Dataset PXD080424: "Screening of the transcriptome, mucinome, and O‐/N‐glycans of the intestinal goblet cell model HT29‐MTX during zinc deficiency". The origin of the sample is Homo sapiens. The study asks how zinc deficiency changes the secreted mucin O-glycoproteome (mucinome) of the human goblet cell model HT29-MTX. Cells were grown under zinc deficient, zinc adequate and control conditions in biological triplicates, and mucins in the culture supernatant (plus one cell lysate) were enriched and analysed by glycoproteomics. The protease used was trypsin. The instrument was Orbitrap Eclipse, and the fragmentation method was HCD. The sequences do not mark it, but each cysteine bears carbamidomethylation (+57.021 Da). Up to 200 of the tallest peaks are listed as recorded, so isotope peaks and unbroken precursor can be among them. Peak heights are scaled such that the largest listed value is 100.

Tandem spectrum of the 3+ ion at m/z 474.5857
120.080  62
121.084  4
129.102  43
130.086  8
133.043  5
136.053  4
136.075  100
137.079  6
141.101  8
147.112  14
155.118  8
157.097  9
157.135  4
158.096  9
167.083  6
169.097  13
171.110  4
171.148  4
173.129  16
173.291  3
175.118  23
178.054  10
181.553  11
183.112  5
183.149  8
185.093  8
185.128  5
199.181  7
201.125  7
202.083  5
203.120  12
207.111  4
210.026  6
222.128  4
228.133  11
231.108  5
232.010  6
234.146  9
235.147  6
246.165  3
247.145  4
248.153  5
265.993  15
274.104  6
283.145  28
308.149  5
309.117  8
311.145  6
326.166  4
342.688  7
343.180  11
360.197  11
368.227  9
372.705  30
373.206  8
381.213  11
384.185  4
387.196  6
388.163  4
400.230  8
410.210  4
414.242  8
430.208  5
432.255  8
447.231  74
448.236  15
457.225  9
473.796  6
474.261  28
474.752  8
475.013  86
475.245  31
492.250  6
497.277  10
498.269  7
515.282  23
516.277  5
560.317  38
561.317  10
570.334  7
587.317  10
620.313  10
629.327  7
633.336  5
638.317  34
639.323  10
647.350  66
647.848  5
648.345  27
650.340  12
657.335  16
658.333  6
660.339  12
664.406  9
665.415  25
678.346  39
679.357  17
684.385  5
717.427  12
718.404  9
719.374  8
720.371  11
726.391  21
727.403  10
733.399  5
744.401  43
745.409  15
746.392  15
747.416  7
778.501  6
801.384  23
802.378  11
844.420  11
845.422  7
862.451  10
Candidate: KLGDTYPSISNAR
How sure: 0.99
Runners-up: none
Modifications: none; Calculated mass: 1420.7310 Da; Intensity explained: 43%; Bond coverage: 8 of 12; Source protein: Aminopeptidase B (RNPEP, Q9H4A4); Species: Homo sapiens; Precursor neutral mass: 1420.735 Da; Order taken from the database: K1-D4, N11-A12
Peak annotations: y1 +R (175.118), y3 +NA (360.197), y4 +S (447.231), y5 +I (560.317), y6 +S (647.350), y7 +P (744.401), y7²⁺ (372.705), b4 (414.242), b5 +T (515.282), b6 +Y (678.346), y4-NH3 (430.208), y6-H2O (629.327), y7-H2O (726.391), y12-H2O²⁺ (638.317), b3-H2O²⁺ (141.101), b5-H2O (497.277), b6-H2O (660.339), b8-H2O (844.420), int(PS-CO) (157.097), int(PS-H2O) (167.083), int(SI-CO) (173.129), int(SI-H2O) (183.112), int(PS) (185.093), int(SI) (201.125), int(SN) (202.083), int(GDT) (274.104), Y immonium (136.075), Y immonium+i (137.079), y7²⁺+i (373.206), y4+i (448.236), y5+i (561.317), y7+i (745.409), b8-H2O+i (845.422)